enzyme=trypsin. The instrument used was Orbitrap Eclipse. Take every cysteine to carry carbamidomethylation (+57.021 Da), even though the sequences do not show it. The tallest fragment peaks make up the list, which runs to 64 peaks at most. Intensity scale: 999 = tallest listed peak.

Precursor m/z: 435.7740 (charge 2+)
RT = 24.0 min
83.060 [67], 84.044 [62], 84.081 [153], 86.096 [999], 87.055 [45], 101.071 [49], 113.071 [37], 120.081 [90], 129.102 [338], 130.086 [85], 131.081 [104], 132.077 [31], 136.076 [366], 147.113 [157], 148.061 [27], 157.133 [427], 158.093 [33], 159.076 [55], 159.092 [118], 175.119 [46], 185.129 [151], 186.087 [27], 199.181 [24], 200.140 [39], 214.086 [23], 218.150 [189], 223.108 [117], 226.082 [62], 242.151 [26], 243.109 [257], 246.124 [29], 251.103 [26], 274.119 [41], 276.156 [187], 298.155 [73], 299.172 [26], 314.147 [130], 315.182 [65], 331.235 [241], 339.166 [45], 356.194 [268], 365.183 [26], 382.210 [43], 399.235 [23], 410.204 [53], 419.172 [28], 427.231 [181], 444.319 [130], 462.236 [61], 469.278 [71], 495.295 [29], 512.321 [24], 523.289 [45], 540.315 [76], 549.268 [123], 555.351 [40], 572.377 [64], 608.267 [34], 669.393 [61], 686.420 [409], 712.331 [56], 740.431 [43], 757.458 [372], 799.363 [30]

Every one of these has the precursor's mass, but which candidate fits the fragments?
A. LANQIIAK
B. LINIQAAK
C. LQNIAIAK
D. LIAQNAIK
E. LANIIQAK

A, which is LANQIIAK. The b and y ions that match come to 11 for A, 3 for B, 8 for C, 4 for D and 7 for E.

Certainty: confident, 99%
Ion assignments: 84.044 [imm Q-NH3]; 84.081 [imm K-NH3]; 86.096 [imm L/I]; 87.055 [imm N]; 101.071 [imm Q]; 129.102 [y1-H2O]; 130.086 [y1-NH3]; 147.113 [y1]; 157.133 [a2]; 158.093 [int. AN-CO]; 185.129 [b2]; 186.087 [int. AN]; 200.140 [y2-H2O]; 218.150 [y2]; 242.151 [int. QI]; 243.109 [int. NQ]; 299.172 [b3]; 314.147 [int. ANQ]; 331.235 [y3]; 356.194 [int. NQI]; 399.235 [a4]; 410.204 [b4-NH3]; 427.231 [b4]; 444.319 [y4]; 469.278 [int. NQII]; 512.321 [a5]; 523.289 [b5-NH3]; 540.315 [b5]; 555.351 [y5-NH3]; 572.377 [y5]; 669.393 [y6-NH3]; 686.420 [y6]; 740.431 [y7-NH3]; 757.458 [y7]